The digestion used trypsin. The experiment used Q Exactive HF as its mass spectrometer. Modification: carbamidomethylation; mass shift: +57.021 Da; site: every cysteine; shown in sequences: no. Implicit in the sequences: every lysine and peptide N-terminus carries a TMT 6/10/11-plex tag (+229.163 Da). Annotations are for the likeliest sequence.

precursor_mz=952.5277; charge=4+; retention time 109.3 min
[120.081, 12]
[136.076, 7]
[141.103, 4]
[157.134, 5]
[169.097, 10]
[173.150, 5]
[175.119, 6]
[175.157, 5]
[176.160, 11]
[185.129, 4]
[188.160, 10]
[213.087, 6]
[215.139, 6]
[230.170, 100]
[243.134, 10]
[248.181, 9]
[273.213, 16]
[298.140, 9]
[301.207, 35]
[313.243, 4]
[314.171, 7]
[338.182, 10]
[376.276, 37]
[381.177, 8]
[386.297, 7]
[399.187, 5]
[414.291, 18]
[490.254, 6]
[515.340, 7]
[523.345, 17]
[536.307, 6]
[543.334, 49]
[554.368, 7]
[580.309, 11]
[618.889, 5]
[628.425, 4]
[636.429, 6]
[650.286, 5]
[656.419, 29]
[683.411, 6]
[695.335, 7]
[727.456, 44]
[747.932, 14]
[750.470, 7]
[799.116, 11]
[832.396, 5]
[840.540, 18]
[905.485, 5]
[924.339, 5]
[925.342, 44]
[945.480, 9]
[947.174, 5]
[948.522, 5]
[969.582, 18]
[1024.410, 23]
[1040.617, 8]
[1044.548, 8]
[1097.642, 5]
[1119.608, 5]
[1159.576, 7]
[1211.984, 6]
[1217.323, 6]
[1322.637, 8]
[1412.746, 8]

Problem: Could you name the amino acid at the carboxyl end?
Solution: The residue is lysine (K).

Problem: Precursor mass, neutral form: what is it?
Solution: The value is 3806.082 Da, the product of (m/z − 1.00728) and 4.

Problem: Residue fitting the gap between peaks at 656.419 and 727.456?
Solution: The gap is 71.037, which matches alanine (A), residue mass 71.037.

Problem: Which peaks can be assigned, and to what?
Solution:
Imm-F	120.081
internal LA-CO	157.134
internal LA	185.129
internal LE-CO	215.139
tag ion	230.170
internal LE	243.134
a1	273.213
b1	301.207
internal ELA	314.171
y1	376.276
a2	386.297
b2	414.291
a3	515.340
y2	523.345
b3	543.334
y5²⁺	554.368
y10³⁺	580.309
y6²⁺	618.889
a4	628.425
y3	636.429
b4	656.419
y7²⁺	683.411
b5	727.456
y8²⁺	747.932
y4	750.470
y14³⁺	799.116
b6	840.540
y11²⁺	905.485
b7	969.582
b8	1040.617
b9	1097.642
b12	1412.746

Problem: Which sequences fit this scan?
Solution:
- ALELAIEAGAEDVKEAEDEEEKNLFK (99%)
Probably mixed in: MECCDVPAETLYDVLHDIEYR [z=3] - y1 175.119, y2 338.182, b2 490.254, b3 650.286, y5 695.335, y6 832.396, b5 925.342, y7 945.480, b6 1024.410, y8 1044.548, y9 1159.576, y10 1322.637